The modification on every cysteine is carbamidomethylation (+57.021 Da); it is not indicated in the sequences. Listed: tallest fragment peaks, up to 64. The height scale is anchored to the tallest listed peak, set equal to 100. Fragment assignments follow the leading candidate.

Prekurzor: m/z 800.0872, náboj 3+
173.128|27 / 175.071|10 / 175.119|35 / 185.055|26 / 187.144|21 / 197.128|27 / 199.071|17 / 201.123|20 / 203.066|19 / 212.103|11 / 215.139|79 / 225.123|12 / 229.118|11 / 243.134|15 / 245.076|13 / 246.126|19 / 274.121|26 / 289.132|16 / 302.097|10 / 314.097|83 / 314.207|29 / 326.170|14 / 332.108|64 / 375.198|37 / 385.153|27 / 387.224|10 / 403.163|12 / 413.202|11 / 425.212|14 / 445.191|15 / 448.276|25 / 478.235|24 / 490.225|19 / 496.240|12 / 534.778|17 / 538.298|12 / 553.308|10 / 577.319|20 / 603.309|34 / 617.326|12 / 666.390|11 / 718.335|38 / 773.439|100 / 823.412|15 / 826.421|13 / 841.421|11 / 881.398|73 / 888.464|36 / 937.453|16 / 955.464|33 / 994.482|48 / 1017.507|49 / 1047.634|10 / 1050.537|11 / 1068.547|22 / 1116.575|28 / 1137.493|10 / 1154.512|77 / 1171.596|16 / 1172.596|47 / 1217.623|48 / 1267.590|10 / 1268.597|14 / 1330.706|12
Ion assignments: 448.276 [y4], 577.319 [y5 +E], 773.439 [y7 +PV], 387.224 [y7++], 888.464 [y8 +D], 1017.507 [y9 +E], 1116.575 [y10 +V], 1217.623 [y11 +T], 1330.706 [y12 +L], 243.134 [b2 +EL], 403.163 [b3 +C], 841.421 [b7], 955.464 [b8 +N], 478.235 [b8++], 1068.547 [b9 +I], 534.778 [b9++], 225.123 [b2-H2O], 385.153 [b3-H2O], 823.412 [b7-H2O], 937.453 [b8-H2O], 1050.537 [b9-H2O], 215.139 [a2], 314.207 [int(LTV)], 326.170 [int(PVE)], 413.202 [int(PVES)], 425.212 [int(PNVN)], 445.191 [int(TVED)], 538.298 [int(PNVNI)]
Top candidate: ELCKPNVNILTVEDPVESTIK, probability 99%
PTMs: only the fixed ones; Chemical formula: C104H176N26O36S; Calculated mass: 2397.2461 Da; Mass error: -2.6 ppm; Explained intensity: 43%; Bonds covered: 12 of 20; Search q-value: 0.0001; Organism: Acetivibrio thermocellus; Measured neutral mass: 2397.240 Da

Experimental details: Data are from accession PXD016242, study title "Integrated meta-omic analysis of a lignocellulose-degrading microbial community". Digested with trypsin. Instrument: Q Exactive (fragmentation by HCD).